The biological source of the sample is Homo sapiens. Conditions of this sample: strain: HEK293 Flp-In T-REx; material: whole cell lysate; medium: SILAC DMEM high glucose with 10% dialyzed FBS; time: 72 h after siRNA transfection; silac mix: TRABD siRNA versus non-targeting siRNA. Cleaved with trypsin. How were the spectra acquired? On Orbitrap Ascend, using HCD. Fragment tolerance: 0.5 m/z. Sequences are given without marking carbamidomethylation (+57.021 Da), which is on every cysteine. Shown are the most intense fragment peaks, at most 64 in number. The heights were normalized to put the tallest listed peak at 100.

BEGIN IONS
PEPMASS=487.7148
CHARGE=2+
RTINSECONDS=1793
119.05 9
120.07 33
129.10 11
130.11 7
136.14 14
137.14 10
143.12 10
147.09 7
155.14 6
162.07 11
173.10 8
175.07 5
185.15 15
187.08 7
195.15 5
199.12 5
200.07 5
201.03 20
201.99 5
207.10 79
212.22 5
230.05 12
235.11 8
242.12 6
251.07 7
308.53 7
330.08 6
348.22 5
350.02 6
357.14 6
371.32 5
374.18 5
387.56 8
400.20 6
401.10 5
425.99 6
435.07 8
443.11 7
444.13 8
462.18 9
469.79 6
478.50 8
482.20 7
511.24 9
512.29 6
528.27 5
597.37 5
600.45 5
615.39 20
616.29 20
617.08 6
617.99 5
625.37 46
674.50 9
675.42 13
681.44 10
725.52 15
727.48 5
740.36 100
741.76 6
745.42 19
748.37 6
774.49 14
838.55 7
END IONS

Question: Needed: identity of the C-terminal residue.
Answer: Residue: arginine (R).

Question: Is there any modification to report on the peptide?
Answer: Modified: yes (a heavy SILAC label on R7).

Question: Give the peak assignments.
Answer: 185.15 y1 +R[Label:13C(6)15N(4)], 348.22 y2 +Y, 462.18 y3 +N, 625.37 y4 +Y, 740.36 y5 +D, 235.11 b2 +SF, 350.02 b3 +D, 207.10 a2, 444.13 y6^2+ or y3-H2O, 120.07 F immonium, 136.14 Y immonium

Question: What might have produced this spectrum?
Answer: SFDYNYR[Label:13C(6)15N(4)]
P(correct): 99%

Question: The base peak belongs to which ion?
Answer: m/z 740.36: y5, the last 5 residues (DYNYR), charge 1+.

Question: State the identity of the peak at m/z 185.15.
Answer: The peak at m/z 185.15 comes from y1, that is, the last residue (R), charge 1+.

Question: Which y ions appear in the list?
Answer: y1, y2, y3, y4 and y5.

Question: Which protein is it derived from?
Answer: Serine/arginine-rich splicing factor 10 (SRSF10, O75494), residues 133 to 139.